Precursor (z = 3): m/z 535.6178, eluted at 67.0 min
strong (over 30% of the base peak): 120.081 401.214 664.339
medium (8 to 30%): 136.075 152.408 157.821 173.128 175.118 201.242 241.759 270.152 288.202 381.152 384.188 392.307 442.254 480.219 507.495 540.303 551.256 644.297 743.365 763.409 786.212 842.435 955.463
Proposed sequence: DHGAVALVVVQDPER (almost certain, 99%)
Mods: none
Theoretical neutral mass: 1603.8318 Da
Precursor error: -0.2 ppm
Cleavages seen: 9 of 14
Protein: 3-hydroxyanthranilate 3,4-dioxygenase (HAAO, A0A671V7P0)
Protein positions: 270-284
Residues whose order the peaks leave open: D1-A4, Q11-D12, P13-E14
Annotated peaks:
  175.118 y1
  381.152 b4
  384.188 y3-NH3
  401.214 y3
  480.219 b5
  551.256 b6
  644.297 y5
  664.339 b7
  743.365 y6
  763.409 b8
  842.435 y7

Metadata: Species of origin: Sparus aurata. Peptides were produced with trypsin as the protease. MS used: Q Exactive.